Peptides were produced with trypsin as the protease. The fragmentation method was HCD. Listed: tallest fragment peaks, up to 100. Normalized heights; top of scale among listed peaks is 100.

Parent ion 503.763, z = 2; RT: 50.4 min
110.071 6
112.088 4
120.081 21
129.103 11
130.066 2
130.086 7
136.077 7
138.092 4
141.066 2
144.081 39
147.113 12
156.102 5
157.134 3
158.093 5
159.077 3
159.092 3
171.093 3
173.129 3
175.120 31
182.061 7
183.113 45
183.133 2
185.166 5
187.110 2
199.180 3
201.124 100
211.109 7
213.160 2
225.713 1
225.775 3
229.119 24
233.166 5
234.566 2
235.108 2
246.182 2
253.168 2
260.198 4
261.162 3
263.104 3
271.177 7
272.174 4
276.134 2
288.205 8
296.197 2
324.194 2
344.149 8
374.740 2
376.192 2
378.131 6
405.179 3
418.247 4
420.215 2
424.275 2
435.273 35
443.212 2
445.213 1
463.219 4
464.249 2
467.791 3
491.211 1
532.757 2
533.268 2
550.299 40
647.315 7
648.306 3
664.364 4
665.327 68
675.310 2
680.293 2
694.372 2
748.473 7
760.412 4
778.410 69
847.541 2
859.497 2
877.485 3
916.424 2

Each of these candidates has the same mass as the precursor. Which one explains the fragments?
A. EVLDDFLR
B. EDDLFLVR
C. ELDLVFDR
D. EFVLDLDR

Answer A: EVLDDFLR. Matching b and y ions: 8 for A, 2 for B, 2 for C and 3 for D.

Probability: 0.99
Peaks accounted for: 175.12 [y1], 288.21 [y2], 435.27 [y3], 550.30 [y4], 665.33 [y5], 778.41 [y6], 877.49 [y7], 229.12 [b2], 158.09 [y1-NH3], 271.18 [y2-NH3], 418.25 [y3-NH3], 533.27 [y4-NH3], 647.32 [y5-H2O], 648.31 [y5-NH3], 211.11 [b2-H2O], 324.19 [b3-H2O], 201.12 [a2], 185.17 [int VL-CO], 213.16 [int VL], 233.17 [int FL-CO], 235.11 [int DF-CO], 261.16 [int FL], 263.10 [int DF], 344.15 [int LDD], 378.13 [int DDF], 443.21 [int VLDD], 112.09 [immonium R-NH3], 120.08 [immonium F]